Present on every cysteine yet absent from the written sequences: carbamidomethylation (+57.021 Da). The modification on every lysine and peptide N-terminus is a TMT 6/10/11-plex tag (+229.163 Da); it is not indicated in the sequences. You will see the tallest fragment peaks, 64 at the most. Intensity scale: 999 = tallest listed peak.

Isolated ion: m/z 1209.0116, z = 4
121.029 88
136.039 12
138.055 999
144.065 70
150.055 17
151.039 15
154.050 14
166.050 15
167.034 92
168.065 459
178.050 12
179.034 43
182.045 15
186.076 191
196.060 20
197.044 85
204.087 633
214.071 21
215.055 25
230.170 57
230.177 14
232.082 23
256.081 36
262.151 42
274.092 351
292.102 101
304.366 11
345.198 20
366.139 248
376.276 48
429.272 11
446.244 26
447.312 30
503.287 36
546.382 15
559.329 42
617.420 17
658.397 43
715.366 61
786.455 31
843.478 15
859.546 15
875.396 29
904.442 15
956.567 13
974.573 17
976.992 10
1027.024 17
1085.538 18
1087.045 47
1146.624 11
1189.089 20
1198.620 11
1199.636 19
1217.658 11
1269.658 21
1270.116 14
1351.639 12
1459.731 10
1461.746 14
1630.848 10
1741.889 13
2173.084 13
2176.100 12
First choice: no peptide assigned
Observed mass: 4832.017 Da

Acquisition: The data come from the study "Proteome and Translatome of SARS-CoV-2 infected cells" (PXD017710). Species of origin: Homo sapiens. The sample: run type: fraction series; material: cells; fraction: 2. Protein digestion was performed with trypsin. Spectra were recorded on Q Exactive HF using HCD fragmentation.